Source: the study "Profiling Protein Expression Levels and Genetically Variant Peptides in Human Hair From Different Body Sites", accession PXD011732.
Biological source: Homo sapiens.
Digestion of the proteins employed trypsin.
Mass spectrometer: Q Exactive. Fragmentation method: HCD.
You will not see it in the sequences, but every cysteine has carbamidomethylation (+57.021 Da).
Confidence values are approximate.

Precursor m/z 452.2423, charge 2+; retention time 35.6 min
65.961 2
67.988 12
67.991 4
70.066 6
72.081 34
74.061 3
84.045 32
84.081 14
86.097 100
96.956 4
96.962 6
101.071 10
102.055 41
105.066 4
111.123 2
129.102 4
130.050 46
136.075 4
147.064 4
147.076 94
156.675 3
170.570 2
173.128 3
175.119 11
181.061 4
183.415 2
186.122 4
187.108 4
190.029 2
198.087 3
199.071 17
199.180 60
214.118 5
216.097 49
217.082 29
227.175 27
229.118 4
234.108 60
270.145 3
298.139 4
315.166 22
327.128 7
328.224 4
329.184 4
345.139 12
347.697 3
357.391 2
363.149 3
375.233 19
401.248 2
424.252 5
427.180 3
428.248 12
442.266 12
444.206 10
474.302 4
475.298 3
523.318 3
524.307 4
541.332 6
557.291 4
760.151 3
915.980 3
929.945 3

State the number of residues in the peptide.
The peptide is 8 residues long.

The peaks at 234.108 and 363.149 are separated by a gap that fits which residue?
The separation is 129.041, consistent with glutamate (E) at residue mass 129.043.

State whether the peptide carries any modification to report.
Nope.

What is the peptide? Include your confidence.
* LITNVESQ (99%)

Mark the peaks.
147.076: y(1), 234.108: y(2), 363.149: y(3), 227.175: b(2), 328.224: b(3), 442.266: b(4), 541.332: b(5), 130.050: y(1)-NH3, 216.097: y(2)-H2O, 217.082: y(2)-NH3, 345.139: y(3)-H2O, 444.206: y(4)-H2O, 424.252: b(4)-H2O, 523.318: b(5)-H2O, 524.307: b(5)-NH3, 199.180: a(2), 186.122: internal-NV-CO, 214.118: internal-NV, 229.118: internal-VE, 315.166: internal-TNV, 329.184: internal-ITN, 428.248: internal-ITNV, 72.081: imm(V), 74.061: imm(T), 84.045: imm(E-H2O), 86.097: imm(L/I), 101.071: imm(Q), 102.055: imm(E)

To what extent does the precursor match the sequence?
Theoretical m/z = 452.2427, thus error = -1.0 ppm.

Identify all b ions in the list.
b2, b3, b4 and b5.

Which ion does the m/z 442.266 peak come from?
For m/z 442.266, the assignment is b(4): the first 4 residues (LITN), charge 1+.